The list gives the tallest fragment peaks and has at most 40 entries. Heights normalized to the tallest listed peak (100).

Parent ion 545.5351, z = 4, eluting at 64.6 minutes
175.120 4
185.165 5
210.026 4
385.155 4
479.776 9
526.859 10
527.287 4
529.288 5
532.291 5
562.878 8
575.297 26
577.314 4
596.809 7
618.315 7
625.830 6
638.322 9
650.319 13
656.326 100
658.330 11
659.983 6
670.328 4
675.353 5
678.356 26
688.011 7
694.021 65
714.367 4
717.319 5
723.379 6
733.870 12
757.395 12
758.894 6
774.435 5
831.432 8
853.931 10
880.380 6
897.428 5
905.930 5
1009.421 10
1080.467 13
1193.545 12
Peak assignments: 175.120 -> y1, 675.353 -> y5, 479.776 -> y8^2, 625.830 -> y10^2, 529.288 -> y4-NH3, 658.330 -> y5-NH3, 757.395 -> y6-NH3, 185.165 -> a2
Interpretation: VLNETRSQYEALVETNRR isolated at M+1
Confidence: very low
Alternative assignments: VLNETRSQ(+0.98)YEALVETNRR (very low); VLN(+0.98)ETRSQYEALVETNRR (very low)
Precursor neutral mass: 2178.111 Da (M+1 peak)

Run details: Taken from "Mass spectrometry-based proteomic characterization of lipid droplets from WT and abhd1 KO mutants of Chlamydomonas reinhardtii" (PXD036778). Organism of origin: Chlamydomonas reinhardtii. Recorded for this sample: material: isolated lipid droplets; treatment: nitrogen starvation; genotype: abhd1-1 knockout. Proteolysis: trypsin. Instrument for these spectra: Q Exactive HF.